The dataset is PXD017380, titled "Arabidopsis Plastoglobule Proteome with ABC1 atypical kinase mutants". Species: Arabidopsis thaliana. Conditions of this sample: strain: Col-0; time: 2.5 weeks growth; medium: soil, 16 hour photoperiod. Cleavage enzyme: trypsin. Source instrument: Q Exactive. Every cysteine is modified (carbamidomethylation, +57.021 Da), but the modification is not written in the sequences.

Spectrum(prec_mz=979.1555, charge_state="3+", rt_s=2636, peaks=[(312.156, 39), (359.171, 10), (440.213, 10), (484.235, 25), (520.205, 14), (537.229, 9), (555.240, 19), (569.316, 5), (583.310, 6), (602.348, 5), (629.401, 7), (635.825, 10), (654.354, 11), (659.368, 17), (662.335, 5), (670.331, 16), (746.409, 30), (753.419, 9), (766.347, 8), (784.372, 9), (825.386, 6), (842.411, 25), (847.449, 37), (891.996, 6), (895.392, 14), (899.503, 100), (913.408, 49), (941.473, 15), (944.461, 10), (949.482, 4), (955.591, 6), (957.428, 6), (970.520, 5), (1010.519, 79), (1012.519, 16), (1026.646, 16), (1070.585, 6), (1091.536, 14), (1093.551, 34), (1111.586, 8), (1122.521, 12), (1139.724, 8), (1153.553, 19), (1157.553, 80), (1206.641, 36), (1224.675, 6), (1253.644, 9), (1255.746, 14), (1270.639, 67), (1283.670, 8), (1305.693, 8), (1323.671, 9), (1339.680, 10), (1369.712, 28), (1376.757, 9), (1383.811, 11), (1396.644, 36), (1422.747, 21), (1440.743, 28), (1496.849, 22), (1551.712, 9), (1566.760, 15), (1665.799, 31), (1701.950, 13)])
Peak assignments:
y6 602.348
y7 +G 659.368
y8 +S 746.409
y9 +T 847.449
y10 +Y 1010.519
y11 +M[Oxidation] 1157.553
y12 +I 1270.639
y12^2 635.825
y13 +V 1369.712
y14 +A 1440.743
b4 440.213
b5 +D 555.240
b7 +PN 766.347
b8 +F 913.408
b13 1396.644
b15 +VA 1566.760
b16 +V 1665.799
y11-CH4SO 1093.551
y12-CH4SO 1206.641
y14-H2O 1422.747
b5-H2O 537.229
b8-H2O 895.392
int. PVD 312.156
int. PNF 359.171
int. PLSADV 583.310
Match: ENPVDPNFPLSADVAVIM[Oxidation]YTSGSTGLPK
Conf.: 99%
PTMs: oxidation on M18 | Formula: C130H203N31O44S | Precursor mass error: +4.3 ppm | Intensity explained: 58% | Cleavages seen: 14 of 27 | Order taken from the database: E1-V4, P6-N7, P9-D13, S23-K28